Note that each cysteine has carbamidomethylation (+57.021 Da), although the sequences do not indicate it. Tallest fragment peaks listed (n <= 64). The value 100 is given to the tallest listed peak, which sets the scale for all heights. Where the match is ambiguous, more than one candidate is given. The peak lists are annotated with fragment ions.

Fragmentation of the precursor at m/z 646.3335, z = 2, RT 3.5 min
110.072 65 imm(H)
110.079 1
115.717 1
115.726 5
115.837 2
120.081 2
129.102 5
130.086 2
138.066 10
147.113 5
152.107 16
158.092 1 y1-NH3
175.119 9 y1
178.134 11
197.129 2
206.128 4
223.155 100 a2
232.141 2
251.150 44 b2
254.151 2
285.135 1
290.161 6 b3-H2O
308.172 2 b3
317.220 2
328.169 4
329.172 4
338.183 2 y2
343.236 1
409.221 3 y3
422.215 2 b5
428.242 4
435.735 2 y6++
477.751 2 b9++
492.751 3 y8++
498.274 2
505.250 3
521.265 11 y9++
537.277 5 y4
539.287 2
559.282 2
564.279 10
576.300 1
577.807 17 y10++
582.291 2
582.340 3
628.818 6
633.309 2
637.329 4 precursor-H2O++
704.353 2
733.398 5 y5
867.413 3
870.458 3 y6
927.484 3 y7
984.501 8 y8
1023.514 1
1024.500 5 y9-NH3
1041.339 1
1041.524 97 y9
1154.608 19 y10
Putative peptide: HIGGGHK[+68.0262]QAYR
Reliability: 0.99
Other candidates: none in contention
PTMs: crotonylation on K7 | Chemical formula: C57H86N20O15 | Mass error: -4.4 ppm | Matched intensity: 77% | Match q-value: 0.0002

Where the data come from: In terms of species, the sample is from Escherichia coli. Sample details: material: whole-cell protein; genotype: wild type; extract: crotonyl-lysine peptide enrichment. Proteins were cut into peptides with trypsin. Mass spectrometer Q Exactive, fragmentation HCD.